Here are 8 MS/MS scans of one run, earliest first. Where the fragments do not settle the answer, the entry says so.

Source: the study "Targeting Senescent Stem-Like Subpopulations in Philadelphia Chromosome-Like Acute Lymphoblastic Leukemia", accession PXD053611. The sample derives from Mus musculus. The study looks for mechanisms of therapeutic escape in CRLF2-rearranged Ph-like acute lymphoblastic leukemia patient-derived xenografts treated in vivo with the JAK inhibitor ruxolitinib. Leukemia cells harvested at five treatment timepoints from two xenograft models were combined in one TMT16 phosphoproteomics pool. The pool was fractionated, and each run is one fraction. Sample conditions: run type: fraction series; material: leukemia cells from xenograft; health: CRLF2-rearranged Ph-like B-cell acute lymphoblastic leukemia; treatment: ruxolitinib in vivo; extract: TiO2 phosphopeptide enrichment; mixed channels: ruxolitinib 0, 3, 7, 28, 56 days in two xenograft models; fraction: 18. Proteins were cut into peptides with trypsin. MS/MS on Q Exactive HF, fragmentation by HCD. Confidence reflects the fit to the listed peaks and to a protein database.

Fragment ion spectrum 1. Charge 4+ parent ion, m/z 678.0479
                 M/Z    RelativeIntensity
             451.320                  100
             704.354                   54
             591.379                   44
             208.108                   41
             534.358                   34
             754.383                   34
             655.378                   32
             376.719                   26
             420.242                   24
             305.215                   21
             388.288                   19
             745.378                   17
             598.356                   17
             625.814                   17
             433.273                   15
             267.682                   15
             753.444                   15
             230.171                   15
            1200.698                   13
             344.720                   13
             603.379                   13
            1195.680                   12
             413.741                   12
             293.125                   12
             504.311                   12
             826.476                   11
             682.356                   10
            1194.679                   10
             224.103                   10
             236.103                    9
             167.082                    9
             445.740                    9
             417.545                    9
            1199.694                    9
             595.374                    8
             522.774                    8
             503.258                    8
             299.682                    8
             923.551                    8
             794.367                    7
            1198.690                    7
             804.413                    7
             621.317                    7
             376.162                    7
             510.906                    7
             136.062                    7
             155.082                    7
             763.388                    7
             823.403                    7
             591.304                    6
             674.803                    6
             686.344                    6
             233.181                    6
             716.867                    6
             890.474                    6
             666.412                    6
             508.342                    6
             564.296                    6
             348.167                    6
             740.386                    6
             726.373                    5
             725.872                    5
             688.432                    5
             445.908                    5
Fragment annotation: [(451.320, "y1"), (598.356, "y2"), (299.682, "y2++"), (655.378, "y3"), (376.719, "y4++"), (420.242, "b1"), (564.296, "b3"), (621.317, "b4"), (534.358, "y2-CH4SO"), (267.682, "y2-CH4SO++"), (591.379, "y3-CH4SO"), (688.432, "y4-CH4SO"), (344.720, "y4-CH4SO++"), (704.354, "b5-H3PO4"), (522.774, "b8-H3PO4++"), (591.304, "b9-H3PO4++"), (674.803, "b10-H3PO4++"), (305.215, "intact tag")]
Sequence: (+304.21)-DGSGT(+79.97)PSRHS(+79.97)LSGSS(+79.97)PGM(+15.99)K(+304.21)
Confidence: 0.45
Could also be: (+304.21)-DGSGT(+79.97)PSRHS(+79.97)LS(+79.97)GSSPGM(+15.99)K(+304.21) (0.20); (+304.21)-DGSGT(+79.97)PSRHSLSGS(+79.97)S(+79.97)PGM(+15.99)K(+304.21) (0.10); (+304.21)-DGSGT(+79.97)PSRHS(+79.97)LSGS(+79.97)SPGM(+15.99)K(+304.21) (0.10)
Too few site-determining ions to place the modification firmly.

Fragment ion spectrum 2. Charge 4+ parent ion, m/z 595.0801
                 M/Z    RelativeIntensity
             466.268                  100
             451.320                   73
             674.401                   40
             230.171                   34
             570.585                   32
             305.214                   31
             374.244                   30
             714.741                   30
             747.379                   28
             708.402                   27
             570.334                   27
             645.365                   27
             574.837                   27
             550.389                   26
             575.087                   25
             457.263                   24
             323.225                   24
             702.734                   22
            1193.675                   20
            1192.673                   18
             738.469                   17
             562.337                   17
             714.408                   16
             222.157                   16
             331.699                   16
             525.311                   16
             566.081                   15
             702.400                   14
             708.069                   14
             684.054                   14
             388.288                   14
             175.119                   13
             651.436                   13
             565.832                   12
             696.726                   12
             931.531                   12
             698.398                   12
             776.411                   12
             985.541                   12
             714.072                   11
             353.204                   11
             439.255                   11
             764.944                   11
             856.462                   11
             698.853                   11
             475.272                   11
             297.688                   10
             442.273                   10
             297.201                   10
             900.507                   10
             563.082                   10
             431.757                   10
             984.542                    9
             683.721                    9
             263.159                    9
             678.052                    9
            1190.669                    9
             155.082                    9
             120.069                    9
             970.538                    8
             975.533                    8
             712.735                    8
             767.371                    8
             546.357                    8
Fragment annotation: [(451.320, "y1"), (550.389, "y2"), (651.436, "y3"), (738.469, "y4"), (674.401, "y9++"), (331.699, "b3++"), (431.757, "b5++"), (645.365, "b3-NH3"), (931.531, "b6-H3PO4"), (466.268, "b6-H3PO4++"), (570.334, "precursor-H3PO4++++"), (305.214, "intact tag"), (570.585, "precursor-H3PO4++++ M+1")]
Sequence: (+304.21)-RSNLSS(+79.97)PVRQESTVK(+304.21) via the M+1 peak
Confidence: 0.85
Could also be: none found
Mods: a TMTpro tag on the N-terminus, phosphorylation on S6 and a TMTpro tag on K15 | Share of listed intensity explained: 36%

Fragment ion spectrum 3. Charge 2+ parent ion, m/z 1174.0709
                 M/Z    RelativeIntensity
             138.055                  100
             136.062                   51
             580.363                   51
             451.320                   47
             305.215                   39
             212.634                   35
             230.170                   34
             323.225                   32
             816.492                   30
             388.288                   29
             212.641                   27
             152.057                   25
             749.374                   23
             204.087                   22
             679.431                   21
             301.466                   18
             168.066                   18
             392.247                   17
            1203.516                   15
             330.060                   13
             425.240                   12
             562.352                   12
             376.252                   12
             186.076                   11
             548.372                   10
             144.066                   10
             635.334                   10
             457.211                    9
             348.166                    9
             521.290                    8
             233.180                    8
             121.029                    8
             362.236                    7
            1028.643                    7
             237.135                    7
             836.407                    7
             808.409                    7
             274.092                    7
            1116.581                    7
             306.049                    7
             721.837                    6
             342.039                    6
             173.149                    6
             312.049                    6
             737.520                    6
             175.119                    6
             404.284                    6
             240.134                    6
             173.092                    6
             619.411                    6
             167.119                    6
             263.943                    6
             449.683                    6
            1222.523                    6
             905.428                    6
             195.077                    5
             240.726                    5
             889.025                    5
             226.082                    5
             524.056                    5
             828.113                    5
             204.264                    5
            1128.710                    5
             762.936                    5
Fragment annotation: [(451.320, "y1"), (580.363, "y2"), (679.431, "y3"), (816.492, "y4"), (1028.643, "y6"), (392.247, "b1"), (521.290, "b2"), (635.334, "b3"), (749.374, "b4"), (836.407, "b5"), (562.352, "y2-H2O"), (905.428, "b6-H3PO4"), (808.409, "a5"), (305.215, "intact tag")]
Sequence: (+304.21)-SENNSS(+79.97)NSDIVHVEK(+304.21)
Confidence: 0.55
Could also be: (+304.21)-SENNSSNS(+79.97)DIVHVEK(+304.21) (0.40)
Too few site-determining ions to place the modification firmly.

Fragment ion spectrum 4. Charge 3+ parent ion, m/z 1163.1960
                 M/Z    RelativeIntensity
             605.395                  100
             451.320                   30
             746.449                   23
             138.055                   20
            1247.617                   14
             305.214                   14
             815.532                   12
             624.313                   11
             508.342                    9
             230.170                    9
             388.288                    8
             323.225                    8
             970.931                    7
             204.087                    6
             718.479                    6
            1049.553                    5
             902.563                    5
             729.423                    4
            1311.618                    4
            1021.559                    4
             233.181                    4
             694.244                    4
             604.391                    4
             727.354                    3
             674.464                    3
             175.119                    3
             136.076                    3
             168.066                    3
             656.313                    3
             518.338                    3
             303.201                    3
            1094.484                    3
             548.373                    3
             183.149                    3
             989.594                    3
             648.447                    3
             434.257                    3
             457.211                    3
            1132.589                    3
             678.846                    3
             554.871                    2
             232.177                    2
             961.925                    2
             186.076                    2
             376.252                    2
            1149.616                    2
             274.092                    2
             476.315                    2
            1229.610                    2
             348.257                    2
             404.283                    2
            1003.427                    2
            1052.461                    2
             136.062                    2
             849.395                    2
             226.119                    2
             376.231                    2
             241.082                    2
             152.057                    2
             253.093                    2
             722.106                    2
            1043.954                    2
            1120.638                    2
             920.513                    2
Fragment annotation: [(451.320, "y1"), (508.342, "y2"), (605.395, "y3"), (303.201, "y3++"), (718.479, "y4"), (815.532, "y5"), (902.563, "y6"), (989.594, "y7"), (1120.638, "y8"), (518.338, "b2"), (746.449, "b4"), (920.513, "b6"), (1049.553, "b7"), (1311.618, "b9"), (656.313, "b9++"), (729.423, "b4-NH3"), (1132.589, "b8-CH4SO"), (1247.617, "b9-CH4SO"), (1021.559, "a7"), (253.093, "internal DH"), (136.076, "Y immonium"), (305.214, "intact tag")]
Sequence: (+304.21)-GRLDSSEM(+15.99)DHS(+79.97)ENEDYTMSSPLPGK(+304.21) via the M+1 peak
Confidence: 0.40
Could also be: (+304.21)-GRLDSSEM(+15.99)DHSENEDYT(+79.97)MSSPLPGK(+304.21) via the M+1 peak (0.30); (+304.21)-GRLDSSEM(+15.99)DHSENEDY(+79.97)TMSSPLPGK(+304.21) via the M+1 peak (0.20); (+304.21)-GRLDSSEM(+15.99)DHS(+79.97)EN(+0.98)EDYTMSSPLPGK(+304.21) (0.05)

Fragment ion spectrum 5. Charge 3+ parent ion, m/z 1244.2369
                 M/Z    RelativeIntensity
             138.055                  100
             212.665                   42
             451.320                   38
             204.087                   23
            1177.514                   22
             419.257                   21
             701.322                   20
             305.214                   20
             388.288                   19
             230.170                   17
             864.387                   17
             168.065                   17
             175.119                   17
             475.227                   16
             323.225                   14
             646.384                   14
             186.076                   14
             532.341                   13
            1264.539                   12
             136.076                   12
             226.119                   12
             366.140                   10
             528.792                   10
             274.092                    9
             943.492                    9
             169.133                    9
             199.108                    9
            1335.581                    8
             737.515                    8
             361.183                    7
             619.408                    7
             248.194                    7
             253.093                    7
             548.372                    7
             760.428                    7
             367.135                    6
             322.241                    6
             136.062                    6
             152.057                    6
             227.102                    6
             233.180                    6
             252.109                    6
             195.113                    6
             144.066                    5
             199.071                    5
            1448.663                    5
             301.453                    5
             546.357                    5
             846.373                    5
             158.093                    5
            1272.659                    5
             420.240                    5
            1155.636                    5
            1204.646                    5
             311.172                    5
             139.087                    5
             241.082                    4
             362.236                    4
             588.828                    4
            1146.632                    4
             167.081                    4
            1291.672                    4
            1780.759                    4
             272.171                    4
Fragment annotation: [(175.119, "y1"), (361.183, "y3"), (475.227, "y4"), (701.322, "y6"), (864.387, "y7"), (1177.514, "y10"), (1264.539, "y11"), (1335.581, "y12"), (1448.663, "y13"), (419.257, "b1"), (532.341, "b2"), (646.384, "b3"), (760.428, "b4"), (158.093, "y1-NH3"), (846.373, "y7-H2O"), (943.492, "b6-H3PO4"), (311.172, "internal PVN"), (367.135, "internal NHD"), (136.076, "Y immonium"), (305.214, "intact tag")]
Sequence: (+304.21)-NLNNS(+79.97)NLFSPVNHDSEDLASPSEYPENGER via the M+1 peak
Confidence: 0.70
Could also be: (+304.21)-NLNNSNLFS(+79.97)PVNHDSEDLASPSEYPENGER via the M+1 peak (0.10)
Too few site-determining ions to place the modification firmly.

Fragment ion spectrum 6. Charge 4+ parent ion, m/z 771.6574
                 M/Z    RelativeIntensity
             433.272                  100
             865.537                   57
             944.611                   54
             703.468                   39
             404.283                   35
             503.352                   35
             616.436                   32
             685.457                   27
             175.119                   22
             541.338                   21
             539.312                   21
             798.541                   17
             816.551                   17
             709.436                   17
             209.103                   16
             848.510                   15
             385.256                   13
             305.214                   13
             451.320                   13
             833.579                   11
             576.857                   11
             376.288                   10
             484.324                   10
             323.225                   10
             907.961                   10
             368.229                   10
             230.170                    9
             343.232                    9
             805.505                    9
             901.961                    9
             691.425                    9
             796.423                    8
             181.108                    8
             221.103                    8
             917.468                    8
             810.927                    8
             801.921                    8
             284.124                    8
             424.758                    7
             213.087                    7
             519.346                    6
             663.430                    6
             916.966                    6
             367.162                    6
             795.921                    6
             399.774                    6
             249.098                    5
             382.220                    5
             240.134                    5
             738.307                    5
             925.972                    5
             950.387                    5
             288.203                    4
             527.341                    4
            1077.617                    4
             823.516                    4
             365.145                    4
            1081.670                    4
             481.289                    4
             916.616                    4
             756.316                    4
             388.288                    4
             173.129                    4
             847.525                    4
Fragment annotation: [(175.119, "y1"), (288.203, "y2"), (385.256, "y3"), (484.324, "y4"), (865.537, "y7"), (433.272, "y7++"), (1077.617, "y9"), (539.312, "y9++"), (404.283, "b1"), (503.352, "b2"), (616.436, "b3"), (703.468, "b4"), (816.551, "b5"), (944.611, "b6"), (1081.670, "b7"), (541.338, "b7++"), (576.857, "b8++"), (368.229, "y3-NH3"), (848.510, "y7-NH3"), (424.758, "y7-NH3++"), (810.927, "y15-H3PO4++"), (916.966, "y17-H3PO4++"), (685.457, "b4-H2O"), (798.541, "b5-H2O"), (376.288, "a1"), (916.616, "a6"), (181.108, "internal HA-CO"), (209.103, "internal HA"), (213.087, "internal PD"), (284.124, "internal APD"), (382.220, "internal PQR"), (481.289, "internal PQRV"), (691.425, "internal PQRVPL"), (305.214, "intact tag"), (917.468, "y17-H3PO4++ M+1")]
Sequence: (+304.21)-VVLSLQHAPDATSNST(+79.97)PDPQRVPLR via the M+1 peak
Confidence: 0.50
Could also be: (+304.21)-VVLSLQHAPDATS(+79.97)NSTPDPQRVPLR via the M+1 peak (0.20); (+304.21)-VVLSLQHAPDATSNS(+79.97)TPDPQRVPLR via the M+1 peak (0.15); (+304.21)-VVLSLQHAPDAT(+79.97)SNSTPDPQRVPLR via the M+1 peak (0.15)
Too few site-determining ions to place the modification firmly.

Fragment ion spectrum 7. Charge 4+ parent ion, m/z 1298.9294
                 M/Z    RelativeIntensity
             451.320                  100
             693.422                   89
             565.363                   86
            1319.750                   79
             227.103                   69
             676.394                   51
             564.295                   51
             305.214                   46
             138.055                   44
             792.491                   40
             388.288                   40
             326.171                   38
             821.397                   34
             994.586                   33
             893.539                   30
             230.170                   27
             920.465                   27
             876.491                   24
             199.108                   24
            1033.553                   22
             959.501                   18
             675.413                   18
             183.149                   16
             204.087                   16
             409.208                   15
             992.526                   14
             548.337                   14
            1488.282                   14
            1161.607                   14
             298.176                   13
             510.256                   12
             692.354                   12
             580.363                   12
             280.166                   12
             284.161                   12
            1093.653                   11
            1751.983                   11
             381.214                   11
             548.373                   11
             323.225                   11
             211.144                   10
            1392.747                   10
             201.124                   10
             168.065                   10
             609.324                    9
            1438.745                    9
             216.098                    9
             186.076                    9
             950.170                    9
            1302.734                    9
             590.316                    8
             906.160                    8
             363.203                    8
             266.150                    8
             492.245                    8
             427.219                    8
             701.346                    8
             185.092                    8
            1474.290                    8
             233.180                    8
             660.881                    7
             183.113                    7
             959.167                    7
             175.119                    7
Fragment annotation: [(451.320, "y1"), (950.170, "y18+++"), (565.363, "b2"), (693.422, "b3"), (792.491, "b4"), (959.501, "b5"), (675.413, "b3-H2O"), (676.394, "b3-NH3"), (305.214, "intact tag")]
Sequence: (+304.21)-LFQVS(+79.97)TLDAALSGN(+0.98)LSGVEGFTTQEDQEM(+15.99)LSRIEK(+304.21)QLK(+304.21)
Confidence: 0.25
Could also be: (+304.21)-LFQVS(+79.97)TLDAALSGNLSGVEGFTTQEDQEM(+15.99)LSRIEK(+304.21)QLK(+304.21) via the M+1 peak (0.10); (+304.21)-LFQVS(+79.97)TLDAALSGNLSGVEGFTTQ(+0.98)EDQEM(+15.99)LSRIEK(+304.21)QLK(+304.21) (0.05); (+304.21)-LFQVS(+79.97)TLDAALSGNLSGVEGFTTQEDQ(+0.98)EM(+15.99)LSRIEK(+304.21)QLK(+304.21) (0.05)
The extra dalton could be deamidation or an isotope peak.

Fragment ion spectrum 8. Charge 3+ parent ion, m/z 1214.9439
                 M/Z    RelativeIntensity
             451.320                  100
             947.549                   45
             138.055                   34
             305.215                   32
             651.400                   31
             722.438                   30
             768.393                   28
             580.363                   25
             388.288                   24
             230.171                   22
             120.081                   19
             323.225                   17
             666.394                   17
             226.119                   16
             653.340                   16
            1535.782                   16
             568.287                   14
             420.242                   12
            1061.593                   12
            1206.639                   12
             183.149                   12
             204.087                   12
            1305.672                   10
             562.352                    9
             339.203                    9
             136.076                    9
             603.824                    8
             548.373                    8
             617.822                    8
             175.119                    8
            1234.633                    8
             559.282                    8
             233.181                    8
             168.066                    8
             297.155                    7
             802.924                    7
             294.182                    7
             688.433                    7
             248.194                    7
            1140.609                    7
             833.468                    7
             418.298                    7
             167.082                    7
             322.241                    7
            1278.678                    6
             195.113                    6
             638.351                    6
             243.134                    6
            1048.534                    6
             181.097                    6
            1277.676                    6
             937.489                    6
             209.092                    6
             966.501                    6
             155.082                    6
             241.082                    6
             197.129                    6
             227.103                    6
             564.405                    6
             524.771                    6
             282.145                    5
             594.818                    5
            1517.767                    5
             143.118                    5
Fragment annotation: [(451.320, "y1"), (580.363, "y2"), (651.400, "y3"), (722.438, "y4"), (947.549, "y6"), (1061.593, "y7"), (420.242, "b1"), (562.352, "y2-H2O"), (833.468, "y5-NH3"), (1048.534, "b8-H3PO4"), (524.771, "b8-H3PO4++"), (568.287, "b9-H3PO4++"), (1234.633, "b10-H3PO4"), (617.822, "b10-H3PO4++"), (1305.672, "b11-H3PO4"), (653.340, "b11-H3PO4++"), (226.119, "internal PQ"), (243.134, "internal LE"), (297.155, "internal PQA"), (339.203, "internal PLQ"), (638.351, "internal PLQGLE"), (120.081, "F immonium"), (305.215, "intact tag")]
Sequence: (+304.21)-DRSSGTAS(+79.97)SVAFT(+79.97)PLQGLEIVNPQAAEK(+304.21) via the M+1 peak
Confidence: 0.35
Could also be: (+304.21)-DRS(+79.97)SGTASSVAFT(+79.97)PLQGLEIVNPQAAEK(+304.21) via the M+1 peak (0.20); (+304.21)-DRSS(+79.97)GTASSVAFT(+79.97)PLQGLEIVNPQAAEK(+304.21) via the M+1 peak (0.20); (+304.21)-DRSSGT(+79.97)ASSVAFT(+79.97)PLQGLEIVNPQAAEK(+304.21) via the M+1 peak (0.15)
Too few site-determining ions to place the modification firmly.